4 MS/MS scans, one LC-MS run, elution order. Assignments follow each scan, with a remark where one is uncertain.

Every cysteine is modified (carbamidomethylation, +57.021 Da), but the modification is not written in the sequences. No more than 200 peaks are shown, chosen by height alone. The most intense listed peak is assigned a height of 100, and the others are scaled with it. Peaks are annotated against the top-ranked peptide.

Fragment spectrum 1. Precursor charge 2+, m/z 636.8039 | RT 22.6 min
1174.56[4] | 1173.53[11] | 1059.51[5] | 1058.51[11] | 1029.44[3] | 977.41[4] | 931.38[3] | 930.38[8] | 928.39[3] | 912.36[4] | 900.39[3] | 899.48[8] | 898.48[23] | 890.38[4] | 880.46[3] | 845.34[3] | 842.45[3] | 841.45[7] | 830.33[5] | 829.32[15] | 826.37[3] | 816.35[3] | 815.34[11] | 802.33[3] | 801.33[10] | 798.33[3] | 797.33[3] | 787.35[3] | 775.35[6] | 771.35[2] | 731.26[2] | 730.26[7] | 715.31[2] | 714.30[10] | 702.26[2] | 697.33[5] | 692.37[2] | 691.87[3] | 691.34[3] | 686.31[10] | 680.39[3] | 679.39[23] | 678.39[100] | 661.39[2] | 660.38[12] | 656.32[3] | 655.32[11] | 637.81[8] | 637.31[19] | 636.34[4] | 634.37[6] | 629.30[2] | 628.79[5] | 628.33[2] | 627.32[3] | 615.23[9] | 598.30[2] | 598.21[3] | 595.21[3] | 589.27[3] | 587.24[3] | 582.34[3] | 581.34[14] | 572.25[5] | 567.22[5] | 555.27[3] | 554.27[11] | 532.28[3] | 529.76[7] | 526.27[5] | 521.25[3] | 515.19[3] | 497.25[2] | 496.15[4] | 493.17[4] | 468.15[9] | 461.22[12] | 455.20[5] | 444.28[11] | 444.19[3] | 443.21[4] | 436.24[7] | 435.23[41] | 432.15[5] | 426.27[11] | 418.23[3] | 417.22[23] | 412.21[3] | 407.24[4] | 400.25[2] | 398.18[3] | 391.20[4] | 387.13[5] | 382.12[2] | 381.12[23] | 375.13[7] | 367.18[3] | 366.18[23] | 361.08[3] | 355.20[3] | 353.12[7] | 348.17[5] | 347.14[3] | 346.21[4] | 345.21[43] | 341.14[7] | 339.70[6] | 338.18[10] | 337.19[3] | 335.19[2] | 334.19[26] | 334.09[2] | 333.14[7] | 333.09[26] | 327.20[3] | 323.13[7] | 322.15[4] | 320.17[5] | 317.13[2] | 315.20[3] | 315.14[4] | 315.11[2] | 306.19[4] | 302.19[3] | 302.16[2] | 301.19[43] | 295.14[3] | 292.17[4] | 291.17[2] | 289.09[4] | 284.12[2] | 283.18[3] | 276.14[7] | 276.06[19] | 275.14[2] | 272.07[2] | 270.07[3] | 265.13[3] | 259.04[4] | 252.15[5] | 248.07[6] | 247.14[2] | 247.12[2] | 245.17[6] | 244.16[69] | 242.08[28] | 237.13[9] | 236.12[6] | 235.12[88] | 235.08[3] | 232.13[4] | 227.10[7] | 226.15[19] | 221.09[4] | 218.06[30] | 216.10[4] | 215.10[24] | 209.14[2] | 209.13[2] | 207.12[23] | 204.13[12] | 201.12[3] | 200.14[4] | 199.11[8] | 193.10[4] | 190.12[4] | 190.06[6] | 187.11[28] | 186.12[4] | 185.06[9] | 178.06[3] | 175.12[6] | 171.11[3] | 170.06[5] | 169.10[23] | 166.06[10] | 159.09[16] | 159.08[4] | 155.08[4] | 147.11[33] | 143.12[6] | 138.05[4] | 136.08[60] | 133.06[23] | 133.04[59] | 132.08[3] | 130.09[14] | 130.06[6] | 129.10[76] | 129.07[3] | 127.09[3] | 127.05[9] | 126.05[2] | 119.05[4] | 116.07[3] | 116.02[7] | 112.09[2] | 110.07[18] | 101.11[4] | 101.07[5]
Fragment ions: y1 +K at 147.11, y2 +P at 244.16, y3 +T at 345.21, y4 +V at 444.28, y5 +H at 581.34, y5++ at 291.17, y6 +P at 678.39, y6++ at 339.70, y7 +Y at 841.45, y8 +G at 898.48, y9 +C at 1058.51, y9++ at 529.76, y10 +D at 1173.53, b2 +VD at 215.10, b3 +C at 375.13, b4 +G at 432.15, b5 +Y at 595.21, b7 +PH at 829.32, b8 +V at 928.39, b9 +T at 1029.44, y1-H2O at 129.10, y1-NH3 at 130.09, y2-H2O at 226.15, y3-H2O at 327.20, y4-H2O at 426.27, y6-H2O at 660.38, y8-H2O at 880.46, y9-NH3++ at 521.25, a2 at 187.11, a3 at 347.14, a5 at 567.22, a7 at 801.33, internal-HVT-H2O at 320.17, internal-DCG at 333.09, internal-PHV at 334.19, internal-HVT at 338.18, internal-CGY at 381.12, internal-YPH at 398.18, internal-PHVT at 435.23, internal-GYPH at 455.20, internal-DCGY at 496.15, internal-YPHV at 497.25, imm. K at 101.11, imm. H at 110.07, imm. C(cam) at 133.04, imm. Y at 136.08, y2 isotope at 245.17, internal-DCG isotope at 334.09, internal-PHV isotope at 335.19, y3 isotope at 346.21, internal-CGY isotope at 382.12, internal-PHVT isotope at 436.24, y5 isotope at 582.34, y6-H2O isotope at 661.39, y6 isotope at 679.39, y6 2nd isotope at 680.39, a7 isotope at 802.33, b7 isotope at 830.33, y7 isotope at 842.45, y8 isotope at 899.48, y9 isotope at 1059.51
Suggested sequence: VDCGYPHVTPK
P(correct): 99%
Precursor error: -2.8 ppm; Intensity explained: 51%
Probably co-isolated: YKKPECQSDWQCPGK/3 at m/z 637.62, with y2 at 204.13, b2 at 292.17, y3 at 301.19, y4 at 461.22, y5 at 589.27, y6 at 775.35, y7 at 890.38, y8 at 977.41

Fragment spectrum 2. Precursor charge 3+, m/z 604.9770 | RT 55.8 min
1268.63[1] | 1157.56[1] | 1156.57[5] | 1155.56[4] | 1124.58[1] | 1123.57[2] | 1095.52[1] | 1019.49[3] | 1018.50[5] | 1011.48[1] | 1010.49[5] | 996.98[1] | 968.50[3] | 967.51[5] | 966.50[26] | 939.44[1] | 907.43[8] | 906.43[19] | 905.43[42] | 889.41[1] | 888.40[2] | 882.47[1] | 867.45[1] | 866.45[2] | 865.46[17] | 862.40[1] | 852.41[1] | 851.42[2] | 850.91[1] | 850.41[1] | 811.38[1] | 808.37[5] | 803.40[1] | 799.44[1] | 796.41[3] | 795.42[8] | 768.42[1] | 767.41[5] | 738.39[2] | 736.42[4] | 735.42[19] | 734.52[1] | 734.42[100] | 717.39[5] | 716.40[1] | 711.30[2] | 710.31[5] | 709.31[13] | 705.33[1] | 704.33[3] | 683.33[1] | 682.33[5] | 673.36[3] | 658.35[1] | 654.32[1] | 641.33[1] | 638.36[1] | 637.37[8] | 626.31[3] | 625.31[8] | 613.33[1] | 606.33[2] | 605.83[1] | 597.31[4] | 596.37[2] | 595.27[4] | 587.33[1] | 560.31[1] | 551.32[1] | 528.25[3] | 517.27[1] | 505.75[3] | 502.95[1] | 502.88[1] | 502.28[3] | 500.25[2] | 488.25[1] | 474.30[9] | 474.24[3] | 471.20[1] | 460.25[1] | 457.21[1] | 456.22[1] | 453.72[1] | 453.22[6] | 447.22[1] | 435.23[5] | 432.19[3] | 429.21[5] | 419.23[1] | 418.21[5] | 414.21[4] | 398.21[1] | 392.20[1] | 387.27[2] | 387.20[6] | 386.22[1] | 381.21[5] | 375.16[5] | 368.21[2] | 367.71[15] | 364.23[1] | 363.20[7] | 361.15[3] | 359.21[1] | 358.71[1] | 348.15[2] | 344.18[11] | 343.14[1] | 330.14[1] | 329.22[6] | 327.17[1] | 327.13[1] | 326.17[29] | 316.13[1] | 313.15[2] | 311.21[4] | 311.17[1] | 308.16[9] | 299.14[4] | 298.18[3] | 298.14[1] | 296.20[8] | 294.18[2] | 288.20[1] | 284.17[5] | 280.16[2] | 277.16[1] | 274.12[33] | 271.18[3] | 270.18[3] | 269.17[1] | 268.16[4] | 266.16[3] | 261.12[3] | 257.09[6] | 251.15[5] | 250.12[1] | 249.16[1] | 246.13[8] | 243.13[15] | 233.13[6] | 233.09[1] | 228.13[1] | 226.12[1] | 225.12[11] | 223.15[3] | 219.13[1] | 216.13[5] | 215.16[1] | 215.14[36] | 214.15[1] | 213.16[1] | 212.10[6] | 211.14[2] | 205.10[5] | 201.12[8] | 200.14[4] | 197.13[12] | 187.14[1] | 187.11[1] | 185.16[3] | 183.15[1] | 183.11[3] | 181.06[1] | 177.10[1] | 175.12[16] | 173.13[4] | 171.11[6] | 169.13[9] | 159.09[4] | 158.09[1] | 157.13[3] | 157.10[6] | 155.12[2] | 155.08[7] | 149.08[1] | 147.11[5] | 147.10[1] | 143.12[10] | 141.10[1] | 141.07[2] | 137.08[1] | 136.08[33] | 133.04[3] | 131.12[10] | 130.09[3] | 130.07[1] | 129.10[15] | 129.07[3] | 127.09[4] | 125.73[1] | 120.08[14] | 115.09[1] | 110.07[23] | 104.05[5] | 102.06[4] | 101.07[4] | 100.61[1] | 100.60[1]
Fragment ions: y1 +R at 175.12, y3 +PY at 435.23, y4 +C at 595.27, y5 +N at 709.31, y6 +V at 808.37, y7 +P at 905.43, y7++ at 453.22, y8 +I at 1018.50, y9 +H at 1155.56, y14++ at 850.41, b2 +LG at 171.11, b3 +P at 268.16, b6 +NYL at 658.35, b7 +H at 795.42, b7++ at 398.21, y1-NH3 at 158.09, y3-NH3 at 418.21, y7-NH3 at 888.40, b6-NH3 at 641.33, a2 at 143.12, a7 at 767.41, internal-PVN at 311.17, internal-LHI at 364.23, internal-PNY at 375.16, internal-YLH at 414.21, internal-GPNY at 432.19, internal-PVNC at 471.20, internal-PNYL at 488.25, internal-PNYLH at 625.31, internal-PNYLHI at 738.39, imm. H at 110.07, imm. C(cam) at 133.04, imm. Y at 136.08, imm. Y isotope at 137.08, b3 isotope at 269.17, y7++ isotope at 453.72, internal-PNYLH isotope at 626.31, y5 isotope at 710.31, a7 isotope at 768.42, b7 isotope at 796.41, y7-NH3 isotope at 889.41, y7 isotope at 906.43, y7 2nd isotope at 907.43, y9 isotope at 1156.57, y9 2nd isotope at 1157.56
Suggested sequence: LGPNYLHIPVNCPYR
P(correct): 99%
Precursor error: -2.7 ppm; Intensity explained: 28%

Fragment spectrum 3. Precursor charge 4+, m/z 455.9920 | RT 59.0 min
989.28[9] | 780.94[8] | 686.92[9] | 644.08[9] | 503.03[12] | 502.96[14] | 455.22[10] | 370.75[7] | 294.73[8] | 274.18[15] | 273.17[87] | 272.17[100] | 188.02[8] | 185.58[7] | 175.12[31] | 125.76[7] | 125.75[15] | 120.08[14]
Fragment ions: y1 +R at 175.12, y2 +P at 272.17
Suggested sequence: MILKGCLLYPLCSPR
P(correct): 60%

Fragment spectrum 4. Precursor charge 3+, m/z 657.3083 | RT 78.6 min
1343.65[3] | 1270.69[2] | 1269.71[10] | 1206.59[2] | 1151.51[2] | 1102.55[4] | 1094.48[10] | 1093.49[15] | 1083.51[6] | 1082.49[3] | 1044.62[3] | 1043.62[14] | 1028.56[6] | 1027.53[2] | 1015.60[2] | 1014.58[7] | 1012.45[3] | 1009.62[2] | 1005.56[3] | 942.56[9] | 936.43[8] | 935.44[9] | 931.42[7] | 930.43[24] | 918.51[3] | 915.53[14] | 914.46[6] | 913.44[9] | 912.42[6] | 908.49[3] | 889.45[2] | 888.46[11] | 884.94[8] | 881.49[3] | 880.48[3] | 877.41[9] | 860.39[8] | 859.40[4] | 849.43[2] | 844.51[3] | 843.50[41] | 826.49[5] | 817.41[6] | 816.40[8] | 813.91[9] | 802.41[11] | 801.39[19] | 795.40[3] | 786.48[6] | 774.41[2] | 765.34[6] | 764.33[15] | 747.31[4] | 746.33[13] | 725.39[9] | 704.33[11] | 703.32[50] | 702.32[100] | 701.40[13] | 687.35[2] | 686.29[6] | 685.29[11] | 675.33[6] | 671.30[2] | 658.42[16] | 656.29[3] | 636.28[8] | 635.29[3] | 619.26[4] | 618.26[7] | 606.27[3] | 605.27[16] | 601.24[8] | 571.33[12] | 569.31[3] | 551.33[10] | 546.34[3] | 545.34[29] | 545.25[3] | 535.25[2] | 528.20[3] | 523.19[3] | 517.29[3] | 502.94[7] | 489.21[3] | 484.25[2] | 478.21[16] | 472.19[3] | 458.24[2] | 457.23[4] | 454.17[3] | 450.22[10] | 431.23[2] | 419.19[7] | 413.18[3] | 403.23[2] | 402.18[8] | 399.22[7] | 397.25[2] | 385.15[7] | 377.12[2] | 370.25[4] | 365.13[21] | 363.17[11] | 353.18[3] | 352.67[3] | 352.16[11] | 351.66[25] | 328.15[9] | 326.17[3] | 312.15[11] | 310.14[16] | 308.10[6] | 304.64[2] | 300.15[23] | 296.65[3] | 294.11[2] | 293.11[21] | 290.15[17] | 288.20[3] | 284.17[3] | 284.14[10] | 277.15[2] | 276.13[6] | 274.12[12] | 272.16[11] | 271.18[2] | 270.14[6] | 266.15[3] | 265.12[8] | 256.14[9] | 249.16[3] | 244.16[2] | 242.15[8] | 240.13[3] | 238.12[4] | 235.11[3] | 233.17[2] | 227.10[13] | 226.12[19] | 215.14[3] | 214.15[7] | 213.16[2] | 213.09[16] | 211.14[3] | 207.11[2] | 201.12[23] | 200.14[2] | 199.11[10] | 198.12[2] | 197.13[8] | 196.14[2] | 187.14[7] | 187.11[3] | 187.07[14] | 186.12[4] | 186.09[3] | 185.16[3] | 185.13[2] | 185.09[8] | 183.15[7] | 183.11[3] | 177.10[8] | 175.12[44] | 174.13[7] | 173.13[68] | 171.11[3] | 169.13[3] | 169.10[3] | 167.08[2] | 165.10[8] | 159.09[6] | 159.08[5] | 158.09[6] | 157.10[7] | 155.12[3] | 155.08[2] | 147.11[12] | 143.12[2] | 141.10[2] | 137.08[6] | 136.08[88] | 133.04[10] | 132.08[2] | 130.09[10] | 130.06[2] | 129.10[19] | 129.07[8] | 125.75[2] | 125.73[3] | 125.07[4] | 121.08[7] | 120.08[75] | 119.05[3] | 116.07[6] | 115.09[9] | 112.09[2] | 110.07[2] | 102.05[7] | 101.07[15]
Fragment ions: y1 +R at 175.12, y2 +D at 290.15, y3 +E at 419.19, y4 +W at 605.27, y5 +P at 702.32, y5++ at 351.66, y6 +V at 801.39, y7 +E at 930.43, y8 +Y at 1093.49, y9 +I at 1206.59, b2 +QL at 242.15, b3 +C at 402.18, b4 +S at 489.21, b5 +F at 636.28, b6 +Q at 764.33, b7 +I at 877.41, y1-NH3 at 158.09, y5-NH3 at 685.29, y7-H2O at 912.42, b3-NH3 at 385.15, b5-H2O at 618.26, b5-NH3 at 619.26, b6-H2O at 746.33, b6-NH3 at 747.31, b7-H2O at 859.40, b7-NH3 at 860.39, b9-H2O at 1151.51, a1 at 101.07, a2 at 214.15, internal-VP-CO at 169.13, internal-VP at 197.13, internal-SF-CO at 207.11, internal-SF at 235.11, internal-IY-CO at 249.16, internal-PW-CO at 256.14, internal-YE-CO at 265.12, internal-LC at 274.12, internal-FQ at 276.13, internal-IY at 277.15, internal-PW at 284.14, internal-YE at 293.11, internal-EVP at 326.17, internal-SFQ at 363.17, internal-PWE at 413.18, internal-CSFQ at 523.19, internal-PWED at 528.20, imm. E at 102.05, imm. R-NH3 at 112.09, imm. F at 120.08, imm. C(cam) at 133.04, imm. Y at 136.08, imm. W at 159.09, imm. F isotope at 121.08, imm. Y isotope at 137.08, internal-YE isotope at 294.11, y5++ isotope at 352.16, y5++ 2nd isotope at 352.67, y4 isotope at 606.27, y5-NH3 isotope at 686.29, y5 isotope at 703.32, y5 2nd isotope at 704.33, b6 isotope at 765.34, y8 isotope at 1094.48
Suggested sequence: QLCSFQIYEVPWEDR
P(correct): 99%
Precursor error: -0.5 ppm; Intensity explained: 47%

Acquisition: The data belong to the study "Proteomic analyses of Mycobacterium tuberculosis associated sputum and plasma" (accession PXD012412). Species in the dataset: Mycobacterium tuberculosis and Homo sapiens. Proteins digested by filter-aided sample preparation (FASP) with trypsin; shotgun LC-MS/MS on an Ultimate 3000 nano-LC coupled to a Q Exactive mass spectrometer, data-dependent acquisition. Experimental condition: extract: FASP tryptic digest. Digestion protease: trypsin. MS2 spectra: HCD, acquired on Q Exactive.